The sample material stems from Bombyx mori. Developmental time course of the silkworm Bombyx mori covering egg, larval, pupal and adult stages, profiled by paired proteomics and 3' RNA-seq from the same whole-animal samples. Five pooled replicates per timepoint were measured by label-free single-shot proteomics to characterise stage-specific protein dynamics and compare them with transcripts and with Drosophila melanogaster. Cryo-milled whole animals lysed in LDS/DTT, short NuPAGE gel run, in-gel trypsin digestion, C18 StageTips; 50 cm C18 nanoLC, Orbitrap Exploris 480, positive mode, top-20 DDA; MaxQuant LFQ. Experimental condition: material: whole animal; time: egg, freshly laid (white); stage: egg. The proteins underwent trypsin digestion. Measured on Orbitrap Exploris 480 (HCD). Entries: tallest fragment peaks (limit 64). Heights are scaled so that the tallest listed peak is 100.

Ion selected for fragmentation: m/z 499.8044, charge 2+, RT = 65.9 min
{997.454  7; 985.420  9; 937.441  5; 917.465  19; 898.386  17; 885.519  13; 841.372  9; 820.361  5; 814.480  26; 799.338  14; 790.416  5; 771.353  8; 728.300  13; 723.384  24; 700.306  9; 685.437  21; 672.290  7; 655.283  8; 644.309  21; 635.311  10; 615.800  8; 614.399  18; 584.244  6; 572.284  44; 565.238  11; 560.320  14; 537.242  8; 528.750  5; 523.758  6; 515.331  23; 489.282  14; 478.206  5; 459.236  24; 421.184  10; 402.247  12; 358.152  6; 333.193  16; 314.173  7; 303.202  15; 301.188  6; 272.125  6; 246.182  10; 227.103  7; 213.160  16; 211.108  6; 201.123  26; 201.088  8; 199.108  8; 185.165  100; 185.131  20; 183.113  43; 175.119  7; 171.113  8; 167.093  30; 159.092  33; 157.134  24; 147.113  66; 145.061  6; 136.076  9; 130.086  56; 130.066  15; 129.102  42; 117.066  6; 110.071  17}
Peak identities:
157.134 a_2
175.119 y_1
185.131 b_2
314.173 b_3
402.247 y_4
515.331 y_5
614.399 y_6
685.437 y_7
814.480 y_8
885.519 y_9
Best match: LAEAVLVGAR
Match confidence: very strong
Other candidates: n/a
Mods: none
Matched intensity: 16%
Organism: Bombyx mori
Order not shown by the fragments: V7-A9